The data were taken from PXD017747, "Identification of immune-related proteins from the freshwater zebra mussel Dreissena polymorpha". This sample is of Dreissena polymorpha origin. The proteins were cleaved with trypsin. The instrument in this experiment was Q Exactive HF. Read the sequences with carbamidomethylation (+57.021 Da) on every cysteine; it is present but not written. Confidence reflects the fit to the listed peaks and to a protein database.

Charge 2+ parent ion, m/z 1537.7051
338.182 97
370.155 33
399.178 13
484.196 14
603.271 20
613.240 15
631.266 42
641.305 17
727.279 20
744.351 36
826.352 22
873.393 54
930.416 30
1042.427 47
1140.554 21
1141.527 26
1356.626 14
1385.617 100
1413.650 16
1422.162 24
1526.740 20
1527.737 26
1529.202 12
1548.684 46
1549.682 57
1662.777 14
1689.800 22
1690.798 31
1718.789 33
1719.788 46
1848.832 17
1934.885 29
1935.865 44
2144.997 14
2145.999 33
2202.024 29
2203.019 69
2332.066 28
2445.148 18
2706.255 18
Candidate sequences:
#1 TMHGGFLEGPISEGIYPFVSEVNCDYR [99%]
Modifications: only the fixed ones
Error: +0.2 ppm
Bond coverage: 16 of 26
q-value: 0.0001
Species: Dreissena polymorpha
Neutral mass: 3073.396 Da
Order taken from the database: T1-H3, P10-I11, S12-E13, P17-V19, S20-E21, C24-D25, Y26-R27
Marked peaks:
y2 338.182
b3 370.155
internal-HGGF 399.178
b5 484.196
a6 603.271
y4 613.240
b6 631.266
y5 727.279
b7 744.351
y6 826.352
b8 873.393
b9 930.416
y8 1042.427
b11 1140.554
b13 1356.626
y11 1385.617
b14 1413.650
b15 1526.740
b15 iso1 1527.737
precursor-NH3(2+) 1529.202
y12 1548.684
y12 iso1 1549.682
b16 1689.800
b16 iso1 1690.798
y14 1718.789
y14 iso1 1719.788
y18 2144.997
y18 iso1 2145.999
y19 2202.024
y19 iso1 2203.019
b23-NH3 2445.148